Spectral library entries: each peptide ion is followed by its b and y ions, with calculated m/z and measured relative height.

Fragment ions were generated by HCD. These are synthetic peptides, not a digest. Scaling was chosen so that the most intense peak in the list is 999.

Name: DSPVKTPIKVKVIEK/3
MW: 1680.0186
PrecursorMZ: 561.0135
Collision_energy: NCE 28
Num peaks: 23
147.113 218 y1
203.066 214 b2
276.155 75 y2
300.119 33 b3
358.239 78 y6(2+)
389.239 52 y3
422.287 117 y7(2+)
488.308 69 y4
527.355 64 y9(2+)
577.879 197 y10(2+)
597.366 29 b11(2+)
616.403 129 y5
628.330 94 b6
641.926 335 y11(2+)
646.900 40 b12(2+)
691.461 192 y12(2+)
703.443 87 b13(2+)
715.471 222 y6
739.987 999 y13(2+)
767.964 188 b14(2+)
838.467 68 b8
843.566 91 y7
1053.703 51 y9

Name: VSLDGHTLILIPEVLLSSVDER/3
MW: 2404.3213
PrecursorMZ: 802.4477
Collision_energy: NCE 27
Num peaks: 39
175.119 56 y1
187.108 14 b2
304.162 358 y2
403.206 12 y7(2+)
419.188 110 y3
459.748 19 y8(2+)
468.761 50 b9(2+)
509.282 10 y9(2+)
518.257 189 y4
525.303 111 b10(2+)
581.845 93 b11(2+)
605.289 558 y5
609.299 28 b6
622.330 864 y11(2+)
630.372 27 b12(2+)
678.872 60 y12(2+)
692.321 986 y6
694.893 143 b13(2+)
710.347 49 b7
735.414 14 y13(2+)
744.427 316 b14(2+)
791.956 11 y14(2+)
800.969 112 b15(2+)
805.405 629 y7
823.431 126 b8
857.511 21 b16(2+)
901.027 14 b17(2+)
918.489 396 y8
936.515 325 b9
1017.557 157 y9
1049.599 707 b10
1051.591 68 b20(2+)
1146.600 66 y10
1162.683 999 b11
1243.653 602 y11
1356.737 21 y12
1388.778 67 b13
1487.847 41 b14
1600.931 16 b15

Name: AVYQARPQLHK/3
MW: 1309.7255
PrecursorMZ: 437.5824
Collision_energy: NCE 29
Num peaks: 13
147.113 65 y1
171.113 123 b2
284.172 59 y2
389.738 10 y6(2+)
397.256 13 y3
425.256 119 y7(2+)
489.286 168 y8(2+)
570.817 999 y9(2+)
620.352 94 y10(2+)
622.367 29 y5
778.468 8 y6
849.505 45 y7
977.564 13 y8

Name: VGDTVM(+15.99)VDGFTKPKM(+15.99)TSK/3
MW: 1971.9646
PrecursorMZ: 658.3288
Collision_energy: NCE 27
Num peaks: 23
147.113 54 y1
157.097 238 b2
234.145 22 y2
272.124 192 b3
335.193 18 y3
373.172 260 b4
418.239 32 y7(2+)
472.240 78 b5
570.808 131 y10(2+)
628.321 234 y11(2+)
677.855 404 y12(2+)
707.376 230 y6
751.373 953 y13(2+)
800.907 515 y14(2+)
833.371 31 b8
835.471 33 y7
851.431 342 y15(2+)
908.945 457 y16(2+)
937.455 999 y17(2+)
1083.587 19 y9
1140.608 73 y10
1255.635 52 y11
1354.703 29 y12

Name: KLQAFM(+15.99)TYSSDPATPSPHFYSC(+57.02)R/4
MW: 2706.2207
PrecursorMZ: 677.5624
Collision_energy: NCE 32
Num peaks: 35
175.119 55 y1
242.186 50 b2
294.679 24 b5(2+)
368.197 155 b6(2+)
370.245 133 b3
418.720 68 b7(2+)
422.182 103 y3
435.190 159 y6(2+)
441.282 147 b4
473.887 384 y12(3+)
483.716 369 y7(2+)
527.232 88 y8(2+)
543.768 107 b9(2+)
575.759 639 y9(2+)
585.245 167 y4
588.350 297 b5
626.282 506 y10(2+)
644.798 24 b11(2+)
661.801 101 y11(2+)
710.327 999 y12(2+)
732.313 227 y5
735.386 170 b6
767.841 40 y13(2+)
811.357 54 y14(2+)
836.433 388 b7
854.873 170 y15(2+)
869.372 87 y6
966.425 307 y7
999.497 127 b8
1053.457 103 y8
1086.529 28 b9
1150.510 793 y9
1251.557 71 y10
1288.588 113 b11
1322.595 32 y11

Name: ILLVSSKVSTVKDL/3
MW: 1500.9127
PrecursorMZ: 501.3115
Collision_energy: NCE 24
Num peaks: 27
132.102 7 y1
227.175 323 b2
247.129 21 y2
288.174 1 y5(2+)
331.690 2 y6(2+)
340.259 57 b3
371.247 3 b7(2+)
375.224 33 y3
439.328 11 b4
445.271 5 y8(2+)
464.297 3 b9(2+)
474.292 11 y4
488.787 20 y9(2+)
532.303 205 y10(2+)
575.340 13 y5
581.838 302 y11(2+)
638.380 999 y12(2+)
662.372 37 y6
685.916 6 b13(2+)
694.922 216 y13(2+)
741.487 7 b7
761.440 17 y7
840.555 2 b8
889.535 4 y8
976.567 6 y9
1063.599 34 y10
1162.668 3 y11

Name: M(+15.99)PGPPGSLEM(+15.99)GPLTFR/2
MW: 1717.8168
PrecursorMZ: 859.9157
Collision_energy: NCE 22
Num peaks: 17
245.095 96 b2
302.117 51 b3
322.187 47 y2
423.235 18 y3
633.372 24 y5
660.834 26 y12(2+)
690.393 42 y6
709.361 304 y13(2+)
737.872 999 y14(2+)
786.398 47 y15(2+)
837.429 19 y7
966.471 51 y8
1079.555 36 y9
1166.587 20 y10
1320.662 75 y12
1417.714 99 y13
1474.736 24 y14

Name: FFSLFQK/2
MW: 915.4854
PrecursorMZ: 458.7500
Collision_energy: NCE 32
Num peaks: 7
147.113 553 y1
275.171 383 y2
295.144 244 b2
422.240 402 y3
535.324 161 y4
622.356 999 y5
769.424 373 y6

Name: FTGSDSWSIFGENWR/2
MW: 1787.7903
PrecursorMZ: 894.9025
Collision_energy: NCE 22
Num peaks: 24
175.119 97 y1
249.123 103 b2
361.198 79 y2
393.177 26 b4
475.241 150 y3
508.204 176 b5
595.236 43 b6
604.284 95 y4
661.305 596 y5
770.844 218 y13(2+)
781.315 238 b7
808.374 999 y6
821.368 187 y14(2+)
868.347 107 b8
921.458 291 y7
981.431 160 b9
1008.490 785 y8
1128.500 125 b10
1194.569 262 y9
1281.601 231 y10
1314.564 32 b12
1396.628 133 y11
1483.660 42 y12
1540.682 105 y13

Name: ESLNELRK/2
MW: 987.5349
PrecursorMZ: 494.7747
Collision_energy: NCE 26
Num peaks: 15
147.113 151 y1
217.082 253 b2
303.214 186 y2
330.195 144 y5(2+)
386.737 625 y6(2+)
416.298 427 y3
430.253 761 y7(2+)
444.209 37 b4
545.341 455 y4
573.251 53 b5
659.383 999 y5
686.336 5 b6
772.468 374 y6
842.437 180 b7
859.500 92 y7

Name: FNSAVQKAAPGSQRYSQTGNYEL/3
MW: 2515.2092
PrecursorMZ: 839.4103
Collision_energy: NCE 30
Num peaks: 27
132.102 502 y1
261.145 301 y2
262.119 926 b2
349.151 301 b3
420.188 251 b4
423.727 57 b8(2+)
424.208 137 y3
459.246 33 b9(2+)
519.256 243 b5
536.283 36 b11(2+)
647.315 166 b6
696.320 66 y6
721.879 161 b14(2+)
775.410 130 b7
800.374 54 y14(2+)
803.410 73 b15(2+)
846.447 395 b8
846.926 136 b16(2+)
910.956 280 b17(2+)
917.484 844 b9
961.479 153 b18(2+)
989.990 262 b19(2+)
999.487 132 y18(2+)
1047.012 999 b20(2+)
1049.022 207 y19(2+)
1185.078 121 y22(2+)
1193.065 62 b22(2+)

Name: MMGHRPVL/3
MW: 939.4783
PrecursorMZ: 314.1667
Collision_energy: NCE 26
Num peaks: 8
132.102 999 y1
311.195 952 y5(2+)
328.223 151 y3
339.706 771 y6(2+)
405.226 929 y7(2+)
484.324 343 y4
621.383 344 y5
678.405 911 y6

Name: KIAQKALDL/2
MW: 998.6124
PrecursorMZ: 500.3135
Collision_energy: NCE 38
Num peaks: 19
132.102 572 y1
242.186 336 b2
247.129 999 y2
285.192 42 b5(2+)
313.223 477 b3
320.711 117 b6(2+)
360.213 68 y3
377.253 76 b7(2+)
431.250 29 y4
434.766 105 b8(2+)
441.282 543 b4
559.345 767 y5
569.377 237 b5
640.414 214 b6
687.404 86 y6
753.498 103 b7
758.441 485 y7
868.525 67 b8
871.525 100 y8